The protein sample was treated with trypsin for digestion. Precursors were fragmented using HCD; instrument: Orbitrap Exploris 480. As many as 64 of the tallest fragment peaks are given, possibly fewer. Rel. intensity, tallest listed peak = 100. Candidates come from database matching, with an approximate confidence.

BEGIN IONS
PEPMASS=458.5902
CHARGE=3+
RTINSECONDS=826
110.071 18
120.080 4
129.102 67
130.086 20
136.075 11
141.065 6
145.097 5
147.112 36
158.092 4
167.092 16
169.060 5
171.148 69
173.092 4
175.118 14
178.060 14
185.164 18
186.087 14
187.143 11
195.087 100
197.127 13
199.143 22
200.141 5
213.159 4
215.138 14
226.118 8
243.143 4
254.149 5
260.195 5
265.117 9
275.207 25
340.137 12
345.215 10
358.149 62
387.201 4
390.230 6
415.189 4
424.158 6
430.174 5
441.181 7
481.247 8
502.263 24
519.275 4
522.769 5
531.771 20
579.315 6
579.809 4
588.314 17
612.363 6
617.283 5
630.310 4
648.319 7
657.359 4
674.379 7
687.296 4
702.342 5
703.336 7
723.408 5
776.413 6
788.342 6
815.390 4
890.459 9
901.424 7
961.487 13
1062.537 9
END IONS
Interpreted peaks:
129.102 → y(1)-18
130.086 → y(1)-17
147.112 → y(1)
171.148 → a(2)
199.143 → b(2)
275.207 → y(2)
390.230 → y(3)
481.247 → y(8)(2+)
519.275 → y(4)
522.769 → y(9)-18(2+)
531.771 → y(9)(2+)
579.315 → y(10)-18(2+)
588.314 → y(10)(2+)
630.310 → y(5)-18
648.319 → y(5)
776.413 → y(6)
890.459 → y(7)
961.487 → y(8)
1062.537 → y(9)
ID: VVLTANKEEDKK, probability 0.99
Modified residues: none
Monoisotopic mass: 1372.7562 Da
Precursor error: -5.4 ppm
Matched intensity: 41%
Bonds covered: 10 of 11
Neutral mass: 1372.749 Da
Order taken from the database: none